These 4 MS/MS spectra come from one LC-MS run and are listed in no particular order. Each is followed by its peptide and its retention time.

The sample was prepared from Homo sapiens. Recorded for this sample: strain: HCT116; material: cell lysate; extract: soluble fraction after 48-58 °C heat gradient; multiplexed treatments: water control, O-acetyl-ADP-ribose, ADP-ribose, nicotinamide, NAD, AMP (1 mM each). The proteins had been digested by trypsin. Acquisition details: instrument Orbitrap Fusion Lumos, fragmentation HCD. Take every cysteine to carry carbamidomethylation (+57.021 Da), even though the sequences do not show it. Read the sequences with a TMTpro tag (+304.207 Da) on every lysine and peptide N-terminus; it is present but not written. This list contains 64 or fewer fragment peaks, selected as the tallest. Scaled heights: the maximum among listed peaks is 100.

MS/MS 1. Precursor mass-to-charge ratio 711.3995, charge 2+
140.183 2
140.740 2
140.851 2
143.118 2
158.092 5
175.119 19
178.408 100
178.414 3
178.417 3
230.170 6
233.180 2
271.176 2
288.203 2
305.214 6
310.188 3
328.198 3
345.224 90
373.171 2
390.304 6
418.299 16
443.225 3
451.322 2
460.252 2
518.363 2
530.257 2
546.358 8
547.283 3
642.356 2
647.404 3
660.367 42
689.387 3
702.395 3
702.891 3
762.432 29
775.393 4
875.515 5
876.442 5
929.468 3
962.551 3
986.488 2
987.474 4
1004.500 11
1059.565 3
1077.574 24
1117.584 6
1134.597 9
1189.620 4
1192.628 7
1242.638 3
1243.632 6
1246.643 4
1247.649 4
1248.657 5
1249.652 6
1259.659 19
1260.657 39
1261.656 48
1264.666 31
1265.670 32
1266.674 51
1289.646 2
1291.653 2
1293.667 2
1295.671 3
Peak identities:
175.119: y1
288.203: y2
345.224: y3
460.252: y4
547.283: y5
660.367: y6
775.393: y7
876.442: y8
1004.500: y9
418.299: b1
546.358: b2
647.404: b3
762.432: b4
875.515: b5
962.551: b6
1077.574: b7
1134.597: b8
158.092: y1-NH3
271.176: y2-NH3
328.198: y3-NH3
443.225: y4-NH3
530.257: y5-NH3
642.356: y6-H2O
986.488: y9-H2O
987.474: y9-NH3
1059.565: b7-H2O
390.304: a1
518.363: a2
702.395: prec-H2O++
702.891: prec-NH3++
373.171: int LSDG
305.214: tag ion
Rank 1: LQTDLSDGLR (confidence 0.99)
tR = 36.0 min

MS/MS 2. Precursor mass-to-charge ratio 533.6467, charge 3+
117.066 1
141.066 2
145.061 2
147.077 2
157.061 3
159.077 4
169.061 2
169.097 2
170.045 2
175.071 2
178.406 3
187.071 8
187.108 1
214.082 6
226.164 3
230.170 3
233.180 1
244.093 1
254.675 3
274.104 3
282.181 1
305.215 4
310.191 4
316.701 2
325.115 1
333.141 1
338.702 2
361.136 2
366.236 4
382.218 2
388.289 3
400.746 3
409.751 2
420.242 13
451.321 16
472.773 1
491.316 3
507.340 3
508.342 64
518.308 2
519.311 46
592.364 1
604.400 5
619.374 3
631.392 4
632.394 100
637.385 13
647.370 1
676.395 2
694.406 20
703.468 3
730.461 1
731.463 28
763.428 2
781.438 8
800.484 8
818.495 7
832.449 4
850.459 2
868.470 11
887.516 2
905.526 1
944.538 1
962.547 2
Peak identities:
451.321: y1
226.164: y1++
508.342: y2
254.675: y2++
637.385: y3
694.406: y4
781.438: y5
868.470: y6
420.242: b1
519.311: b2
632.394: b3
731.463: b4
818.495: b5
905.526: b6
962.547: b7
619.374: y3-H2O
310.191: y3-H2O++
676.395: y4-H2O
338.702: y4-H2O++
763.428: y5-H2O
382.218: y5-H2O++
850.459: y6-H2O
800.484: b5-H2O
887.516: b6-H2O
944.538: b7-H2O
491.316: a2
604.400: a3
703.468: a4
117.066: int SG-CO
145.061: int SG
147.077: int SS-CO
157.061: int SS-H2O
159.077: int GE-CO
169.061: int GE-H2O
169.097: int VS-H2O
175.071: int SS
187.071: int GE
187.108: int VS
244.093: int GEG
274.104: int SGE
361.136: int SSGE
305.215: tag ion
Rank 1: DVLVSSGEGK (confidence 0.99)
tR = 24.1 min

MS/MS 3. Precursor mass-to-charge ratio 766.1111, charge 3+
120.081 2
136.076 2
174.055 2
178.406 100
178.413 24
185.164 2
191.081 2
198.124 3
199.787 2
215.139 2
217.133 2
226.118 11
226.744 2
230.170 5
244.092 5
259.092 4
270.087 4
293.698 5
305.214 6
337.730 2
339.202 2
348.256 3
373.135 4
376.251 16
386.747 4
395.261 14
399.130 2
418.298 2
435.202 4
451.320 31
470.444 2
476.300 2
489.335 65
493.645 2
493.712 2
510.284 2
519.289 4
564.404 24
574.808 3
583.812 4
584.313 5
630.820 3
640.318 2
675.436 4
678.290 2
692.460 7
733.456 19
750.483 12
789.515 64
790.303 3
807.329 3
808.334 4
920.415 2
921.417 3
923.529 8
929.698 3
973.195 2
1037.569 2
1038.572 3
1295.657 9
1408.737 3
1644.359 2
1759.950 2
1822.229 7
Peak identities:
451.320: y1
564.404: y2
692.460: y3
789.515: y4
395.261: y4++
376.251: b1
489.335: b2
733.456: b4
923.529: b5
1037.569: b6
1295.657: b8
1408.737: b9
675.436: y3-NH3
386.747: y4-NH3++
348.256: a1
198.124: int PQ-CO
226.118: int PQ
244.092: int NE
259.092: int EE
339.202: int PQI
373.135: int NEE
435.202: int PFW(+3.99)
678.290: int PFW(+3.99)NE
807.329: int PFW(+3.99)NEE
120.081: F immonium
305.214: tag ion
Rank 1: ALPFW(+3.99)NEEIVPQIK (confidence 0.90)
tR = 84.4 min

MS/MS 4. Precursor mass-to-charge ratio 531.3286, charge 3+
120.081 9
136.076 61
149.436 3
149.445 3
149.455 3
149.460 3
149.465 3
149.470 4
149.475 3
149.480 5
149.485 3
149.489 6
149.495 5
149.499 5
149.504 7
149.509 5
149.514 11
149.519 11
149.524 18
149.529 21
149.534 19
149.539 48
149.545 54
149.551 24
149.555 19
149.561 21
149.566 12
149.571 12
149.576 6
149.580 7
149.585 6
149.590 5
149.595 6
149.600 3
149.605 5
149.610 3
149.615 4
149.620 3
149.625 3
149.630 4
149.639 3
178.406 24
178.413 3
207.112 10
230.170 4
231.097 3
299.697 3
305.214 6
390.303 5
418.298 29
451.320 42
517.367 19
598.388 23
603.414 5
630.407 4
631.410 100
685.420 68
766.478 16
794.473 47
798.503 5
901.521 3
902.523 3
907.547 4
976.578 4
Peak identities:
451.320: y1
598.388: y2
299.697: y2++
685.420: y3
798.503: y4
418.298: b1
517.367: b2
631.410: b3
794.473: b4
976.578: b6-H2O
390.303: a1
603.414: a3
766.478: a4
120.081: F immonium
136.076: Y immonium
305.214: tag ion
Rank 1: LVNYISFK (confidence 0.99)
tR = 76.5 min